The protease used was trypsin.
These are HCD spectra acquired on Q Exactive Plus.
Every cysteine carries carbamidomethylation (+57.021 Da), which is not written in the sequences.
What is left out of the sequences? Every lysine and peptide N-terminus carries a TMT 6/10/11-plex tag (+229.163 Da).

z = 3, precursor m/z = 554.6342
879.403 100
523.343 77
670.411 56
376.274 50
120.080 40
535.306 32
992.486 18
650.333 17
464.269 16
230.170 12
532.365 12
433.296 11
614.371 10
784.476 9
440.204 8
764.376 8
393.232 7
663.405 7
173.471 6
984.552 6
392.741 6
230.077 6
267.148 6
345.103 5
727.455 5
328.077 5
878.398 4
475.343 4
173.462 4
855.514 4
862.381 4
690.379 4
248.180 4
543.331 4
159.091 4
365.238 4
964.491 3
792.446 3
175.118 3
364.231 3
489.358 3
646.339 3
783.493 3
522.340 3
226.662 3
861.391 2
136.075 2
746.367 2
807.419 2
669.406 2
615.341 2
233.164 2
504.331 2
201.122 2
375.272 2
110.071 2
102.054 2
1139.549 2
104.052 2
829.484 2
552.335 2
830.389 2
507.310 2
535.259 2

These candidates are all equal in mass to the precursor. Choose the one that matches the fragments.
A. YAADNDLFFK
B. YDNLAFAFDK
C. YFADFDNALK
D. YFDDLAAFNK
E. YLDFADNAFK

Choice A (YAADNDLFFK).

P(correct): 99%
Peak identities:
  376.274 y1+
  523.343 y2+
  670.411 y3+
  783.493 y4+
  393.232 b1+
  464.269 b2+
  535.306 b3+
  650.333 b4+
  764.376 b5+
  879.403 b6+
  992.486 b7+
  1139.549 b8+
  746.367 b5-H2O+
  861.391 b6-H2O+
  862.381 b6-NH3+
  365.238 a1+
  507.310 a3+
  964.491 a7+
  230.077 internal-DN
  345.103 internal-DND
  120.080 immonium F
  136.075 immonium Y
  230.170 intact tag